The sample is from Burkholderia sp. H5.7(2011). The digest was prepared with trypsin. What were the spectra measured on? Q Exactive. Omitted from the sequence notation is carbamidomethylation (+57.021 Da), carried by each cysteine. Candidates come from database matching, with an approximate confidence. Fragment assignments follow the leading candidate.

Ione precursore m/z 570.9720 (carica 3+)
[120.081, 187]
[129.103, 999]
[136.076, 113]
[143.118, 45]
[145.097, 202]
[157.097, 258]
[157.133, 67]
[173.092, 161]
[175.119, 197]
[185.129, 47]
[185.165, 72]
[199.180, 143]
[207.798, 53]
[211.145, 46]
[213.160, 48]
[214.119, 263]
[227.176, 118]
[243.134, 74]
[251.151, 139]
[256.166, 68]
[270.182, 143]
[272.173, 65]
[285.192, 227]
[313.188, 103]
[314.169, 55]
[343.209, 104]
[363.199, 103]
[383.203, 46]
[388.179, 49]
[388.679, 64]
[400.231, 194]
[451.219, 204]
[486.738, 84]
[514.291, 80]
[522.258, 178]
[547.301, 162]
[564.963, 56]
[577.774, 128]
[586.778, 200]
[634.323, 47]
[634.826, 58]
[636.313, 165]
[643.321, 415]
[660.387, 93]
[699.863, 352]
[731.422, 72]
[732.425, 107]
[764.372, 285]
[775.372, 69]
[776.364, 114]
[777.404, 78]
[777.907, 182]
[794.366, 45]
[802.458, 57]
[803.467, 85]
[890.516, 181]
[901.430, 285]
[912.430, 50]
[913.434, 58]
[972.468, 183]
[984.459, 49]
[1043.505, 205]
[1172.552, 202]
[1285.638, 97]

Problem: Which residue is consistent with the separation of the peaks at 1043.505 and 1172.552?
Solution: The spacing of 129.047 matches glutamate (E), whose residue mass is 129.043.

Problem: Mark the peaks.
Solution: {"y1 +R": 175.119, "y3 +ST": 363.199, "y5 +CI": 636.313, "y6 +Q": 764.372, "y7 +H": 901.430, "y7²⁺": 451.219, "y8 +A": 972.468, "y8²⁺": 486.738, "y9 +A": 1043.505, "y9²⁺": 522.258, "y10 +E": 1172.552, "y10²⁺": 586.778, "y11 +L": 1285.638, "y11²⁺": 643.321, "y12²⁺ +I": 699.863, "y14²⁺ +GV": 777.907, "b2 +GV": 157.097, "b3 +G": 214.119, "b4 +V": 313.188, "y10-H2O²⁺": 577.774, "a2": 129.103, "a4": 285.192, "precursor-H2O³⁺": 564.963, "int. VI-CO": 185.165, "int. IL-CO": 199.180, "int. VI": 213.160, "int. IL": 227.176, "int. LE": 243.134, "int. VGV": 256.166, "int. GVI": 270.182, "int. LEA": 314.169}

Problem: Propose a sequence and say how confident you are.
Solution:
1. GVGVILEAAHQCISTR	confident, 99%
Probably mixed in: QAANHAEALAAIFPGAR, 3+, precursor 569.97. Ions: y4 400.231, y5 547.301, y6 660.387, y7 731.422, y8 802.458